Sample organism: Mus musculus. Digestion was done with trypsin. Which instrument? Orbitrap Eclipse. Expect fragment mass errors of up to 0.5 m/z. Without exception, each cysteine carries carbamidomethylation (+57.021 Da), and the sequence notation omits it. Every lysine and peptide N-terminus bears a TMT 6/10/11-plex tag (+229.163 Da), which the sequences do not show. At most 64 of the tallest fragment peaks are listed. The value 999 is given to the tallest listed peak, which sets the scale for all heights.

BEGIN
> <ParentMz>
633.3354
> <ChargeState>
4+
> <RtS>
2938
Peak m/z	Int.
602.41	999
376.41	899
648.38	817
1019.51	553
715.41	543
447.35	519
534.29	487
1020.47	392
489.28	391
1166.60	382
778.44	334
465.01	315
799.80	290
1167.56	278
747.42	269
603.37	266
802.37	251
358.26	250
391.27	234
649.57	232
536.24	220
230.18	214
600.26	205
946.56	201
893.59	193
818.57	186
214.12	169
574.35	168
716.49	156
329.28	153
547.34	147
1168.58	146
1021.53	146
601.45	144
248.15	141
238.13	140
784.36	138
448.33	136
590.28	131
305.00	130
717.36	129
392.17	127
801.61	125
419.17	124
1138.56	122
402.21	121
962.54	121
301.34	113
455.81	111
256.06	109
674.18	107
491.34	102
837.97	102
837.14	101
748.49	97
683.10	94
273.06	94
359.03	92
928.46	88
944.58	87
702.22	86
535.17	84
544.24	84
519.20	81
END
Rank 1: VCLISCGFPTGYGAAVNSAK
Est. probability: 99%
PTMs: only the fixed ones
Theoretical neutral mass: 2529.3125 Da
Error: -0.0 ppm
Bonds covered: 14 of 19
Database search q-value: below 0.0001
Source protein: Alcohol dehydrogenase 6A (class V) (Adh6a, E9Q5Z6)
Position in protein: 170-189
Ion assignments: 602.41 -> b3, 376.41 -> y1, 648.38 -> y4, 1019.51 -> b7, 715.41 -> b4, 447.35 -> y2, 534.29 -> y3, 1020.47 -> b7+i, 489.28 -> b2, 1166.60 -> y10 or b8, 747.42 -> y5, 603.37 -> b3+i, 802.37 -> b5, 358.26 -> y1-H2O or b4^2, 649.57 -> y4+i, 946.56 -> y8, 818.57 -> y6, 574.35 -> a3, 716.49 -> b4+i, 329.28 -> b1, 448.33 -> y2+i, 1138.56 -> a8, 962.54 -> b6, 748.49 -> y5+i, 683.10 -> y12^2 or b10^2, 535.17 -> y3+i